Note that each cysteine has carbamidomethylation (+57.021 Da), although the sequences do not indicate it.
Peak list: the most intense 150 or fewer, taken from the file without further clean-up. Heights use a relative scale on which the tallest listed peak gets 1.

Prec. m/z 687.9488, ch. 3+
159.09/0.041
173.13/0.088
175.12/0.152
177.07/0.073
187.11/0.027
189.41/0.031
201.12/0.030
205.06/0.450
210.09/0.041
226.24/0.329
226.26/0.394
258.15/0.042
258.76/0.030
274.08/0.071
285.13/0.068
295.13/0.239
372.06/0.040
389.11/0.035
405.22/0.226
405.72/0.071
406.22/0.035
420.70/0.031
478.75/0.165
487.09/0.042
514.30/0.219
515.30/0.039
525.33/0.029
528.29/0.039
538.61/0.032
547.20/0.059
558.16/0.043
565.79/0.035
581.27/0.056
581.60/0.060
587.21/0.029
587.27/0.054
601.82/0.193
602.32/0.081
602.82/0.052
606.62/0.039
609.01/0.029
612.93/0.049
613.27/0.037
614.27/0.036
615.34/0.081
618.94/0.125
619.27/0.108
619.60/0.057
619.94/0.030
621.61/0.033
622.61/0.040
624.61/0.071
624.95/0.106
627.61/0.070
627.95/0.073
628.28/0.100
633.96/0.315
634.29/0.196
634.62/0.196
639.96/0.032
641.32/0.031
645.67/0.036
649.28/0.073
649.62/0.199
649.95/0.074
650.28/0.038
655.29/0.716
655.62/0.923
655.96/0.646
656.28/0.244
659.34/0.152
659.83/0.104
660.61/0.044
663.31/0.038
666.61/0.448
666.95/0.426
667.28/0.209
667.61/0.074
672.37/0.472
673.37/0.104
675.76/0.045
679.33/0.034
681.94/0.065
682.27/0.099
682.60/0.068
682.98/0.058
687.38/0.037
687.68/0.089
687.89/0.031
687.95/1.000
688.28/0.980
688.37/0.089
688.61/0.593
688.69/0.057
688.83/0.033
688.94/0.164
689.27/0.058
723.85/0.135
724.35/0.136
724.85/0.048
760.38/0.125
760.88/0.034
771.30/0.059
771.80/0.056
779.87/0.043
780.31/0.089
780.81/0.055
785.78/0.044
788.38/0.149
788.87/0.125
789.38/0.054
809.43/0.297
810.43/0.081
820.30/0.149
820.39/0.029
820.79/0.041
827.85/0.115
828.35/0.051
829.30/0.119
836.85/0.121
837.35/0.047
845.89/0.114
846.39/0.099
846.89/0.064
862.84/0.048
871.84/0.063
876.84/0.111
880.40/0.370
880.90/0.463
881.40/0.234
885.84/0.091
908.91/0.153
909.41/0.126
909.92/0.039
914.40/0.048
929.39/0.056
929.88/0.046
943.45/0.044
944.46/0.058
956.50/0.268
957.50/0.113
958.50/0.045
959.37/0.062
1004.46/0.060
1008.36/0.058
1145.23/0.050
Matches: {"M(ox)GS(ph)DEEDFVFHGTPIER": "99%"}
Modified residues: oxidation on M1 and phosphorylation on S3; Monoisotopic mass: 2060.8187 Da; Mass error: +2.9 ppm; Backbone bonds with an ion: 13 of 16; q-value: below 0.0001
Peak annotations: 175.12 = y1 | 514.30 = y4 | 615.34 = y5 | 672.37 = y6 | 809.43 = y7 | 405.22 = y7^2+ | 956.50 = y8 | 478.75 = y8^2+ | 528.29 = y9^2+ | 601.82 = y10^2+ | 659.34 = y11^2+ | 723.85 = y12^2+ | 788.38 = y13^2+ | 845.89 = y14^2+ | 929.39 = y15^2+ | 205.06 = b2 | 372.06 = b3 | 487.09 = b4 | 880.40 = y15-H3PO4^2+ | 908.91 = y16-H3PO4^2+ | 274.08 = b3-H3PO4 | 389.11 = b4-H3PO4 | 1008.36 = b9-H3PO4 | 177.07 = a2 | 655.29 = prec-H3PO4^3+ | 666.61 = prec-CH4SO^3+ | 681.94 = prec-H2O^3+ | 682.27 = prec-NH3^3+ | 687.95 = prec^3+ | 285.13 = int FH | 405.72 = y7^2+ M+1 | 406.22 = y7^2+ M+2 | 515.30 = y4 M+1 | 602.32 = y10^2+ M+1 | 602.82 = y10^2+ M+2 | 655.62 = prec-H3PO4^3+ M+1 | 655.96 = prec-H3PO4^3+ M+2 | 659.83 = y11^2+ M+1 | 666.95 = prec-CH4SO^3+ M+1 | 667.28 = prec-CH4SO^3+ M+2 | 667.61 = prec-CH4SO^3+ M+3 | 673.37 = y6 M+1 | 682.60 = prec-NH3^3+ M+1 | 688.28 = prec^3+ M+1 | 688.61 = prec^3+ M+2 | 724.35 = y12^2+ M+1 | 724.85 = y12^2+ M+2 | 788.87 = y13^2+ M+1 | 789.38 = y13^2+ M+2 | 846.39 = y14^2+ M+1 | 846.89 = y14^2+ M+2 | 880.90 = y15-H3PO4^2+ M+1 | 881.40 = y15-H3PO4^2+ M+2 | 909.41 = y16-H3PO4^2+ M+1 | 929.88 = y15^2+ M+1 | 957.50 = y8 M+1 | 958.50 = y8 M+2

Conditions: Derived from Arabidopsis thaliana. Experimental condition: strain: Col-0; genotype: wild type; material: root; treatment: abscisic acid (ABA); dose: 50 µM; time: 0 min; extract: phosphopeptide enrichment (HAMMOC). Digestion: trypsin. Recorded with HCD fragmentation (instrument: Q Exactive).